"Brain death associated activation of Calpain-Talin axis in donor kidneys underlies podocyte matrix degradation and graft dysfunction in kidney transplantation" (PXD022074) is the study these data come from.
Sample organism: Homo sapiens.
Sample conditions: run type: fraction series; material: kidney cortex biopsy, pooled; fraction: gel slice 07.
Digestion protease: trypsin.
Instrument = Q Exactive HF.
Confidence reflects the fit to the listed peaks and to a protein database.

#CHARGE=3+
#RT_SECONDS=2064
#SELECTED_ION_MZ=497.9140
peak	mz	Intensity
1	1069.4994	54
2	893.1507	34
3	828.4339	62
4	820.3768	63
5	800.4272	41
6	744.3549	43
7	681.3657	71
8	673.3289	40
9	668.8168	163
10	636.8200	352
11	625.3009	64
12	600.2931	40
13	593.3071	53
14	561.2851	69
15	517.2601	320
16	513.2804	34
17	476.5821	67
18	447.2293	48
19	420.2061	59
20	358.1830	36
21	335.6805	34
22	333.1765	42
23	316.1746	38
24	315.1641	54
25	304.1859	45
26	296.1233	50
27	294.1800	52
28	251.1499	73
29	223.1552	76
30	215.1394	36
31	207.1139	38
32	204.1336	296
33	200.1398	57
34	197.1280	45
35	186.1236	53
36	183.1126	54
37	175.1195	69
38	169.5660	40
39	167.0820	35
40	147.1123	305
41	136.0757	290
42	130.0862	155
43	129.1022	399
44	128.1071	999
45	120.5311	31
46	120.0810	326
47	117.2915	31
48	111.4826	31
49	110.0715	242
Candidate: (+42.01)-ISNRPAFM(+15.99)PSEGK, 0.45; (+42.01)-LSNRPAFM(+15.99)PSEGK, 0.45
Explained peaks for the first candidate: {"147.1123": "y1", "204.1336": "y2", "333.1765": "y3", "420.2061": "y4", "517.2601": "y5", "625.3009": "y11++", "668.8168": "y12++", "513.2804": "b4", "681.3657": "b6", "828.4339": "b7", "129.1022": "y1-H2O", "130.0862": "y1-NH3", "186.1236": "y2-H2O", "315.1641": "y3-H2O", "600.2931": "y6-CH4SO", "636.8200": "y12-CH4SO++", "593.3071": "b5-NH3", "128.1071": "a1", "215.1394": "a2", "476.5821": "precursor-CH4SO+++", "358.1830": "internal SNR", "120.0810": "imm(F)"}